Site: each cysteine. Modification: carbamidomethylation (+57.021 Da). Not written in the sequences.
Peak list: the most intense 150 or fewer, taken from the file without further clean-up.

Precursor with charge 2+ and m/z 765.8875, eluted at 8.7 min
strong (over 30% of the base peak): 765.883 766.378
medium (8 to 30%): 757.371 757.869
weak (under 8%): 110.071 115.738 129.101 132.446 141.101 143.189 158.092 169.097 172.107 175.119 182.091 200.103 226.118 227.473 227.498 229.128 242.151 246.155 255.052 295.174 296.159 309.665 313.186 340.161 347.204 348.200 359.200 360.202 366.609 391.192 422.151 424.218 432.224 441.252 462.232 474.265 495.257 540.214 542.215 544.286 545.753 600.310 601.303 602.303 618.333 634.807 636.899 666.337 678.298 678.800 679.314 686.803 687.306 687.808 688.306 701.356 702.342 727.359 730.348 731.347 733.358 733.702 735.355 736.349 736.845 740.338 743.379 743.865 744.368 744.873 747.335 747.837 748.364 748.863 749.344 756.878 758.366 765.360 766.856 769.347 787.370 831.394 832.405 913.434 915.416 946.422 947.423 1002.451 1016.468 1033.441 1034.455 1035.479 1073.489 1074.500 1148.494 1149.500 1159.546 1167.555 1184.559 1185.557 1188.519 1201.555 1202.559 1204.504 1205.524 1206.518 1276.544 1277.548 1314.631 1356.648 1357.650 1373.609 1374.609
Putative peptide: QALQASQADRDTAR (99%)
Protein's organism: Bos taurus; Precursor neutral mass: 1529.760 Da; Order not shown by the fragments: Q1-A2, A5-A8
Peak labels:
* 175.119 = y1
* 246.155 = y2
* 347.204 = y3
* 462.232 = y4
* 618.333 = y5
* 733.358 = y6
* 666.337 = y12++
* 200.103 = b2
* 313.186 = b3
* 441.252 = b4
* 913.434 = b9
* 1184.559 = b11
* 1356.648 = b13
* 158.092 = y1-NH3
* 229.128 = y2-NH3
* 601.303 = y5-NH3
* 787.370 = y7-NH3
* 915.416 = y8-NH3
* 1002.451 = y9-NH3
* 1073.489 = y10-NH3
* 1201.555 = y11-NH3
* 1314.631 = y12-NH3
* 182.091 = b2-H2O
* 295.174 = b3-H2O
* 296.159 = b3-NH3
* 424.218 = b4-NH3
* 495.257 = b5-NH3
* 1167.555 = b11-NH3
* 172.107 = a2
* 756.878 = parent-H2O++
* 757.371 = parent-NH3++
* 765.883 = parent++
* 242.151 = int. LQ
* 602.303 = y5-NH3 M+1
* 757.869 = parent-NH3++ M+1
* 758.366 = parent-NH3++ M+2
* 766.378 = parent++ M+1
* 1074.500 = y10-NH3 M+1
* 1185.557 = b11 M+1
* 1202.559 = y11-NH3 M+1
* 1357.650 = b13 M+1
Probably co-isolated: GVPAGNSDTEGGQPSR, 2+, precursor 764.85. Ions: y5 544.286, y7 730.348, y8 831.394, y9 946.422

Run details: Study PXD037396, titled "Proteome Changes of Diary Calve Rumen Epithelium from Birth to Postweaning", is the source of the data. The sample under study is from Bos taurus. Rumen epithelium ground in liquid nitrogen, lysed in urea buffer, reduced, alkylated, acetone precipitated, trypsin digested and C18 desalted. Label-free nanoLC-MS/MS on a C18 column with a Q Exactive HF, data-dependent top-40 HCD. Experimental condition: strain: Holstein; material: rumen epithelium. The protease used was trypsin. The mass spectrometer used was Q Exactive HF, with HCD as the fragmentation method.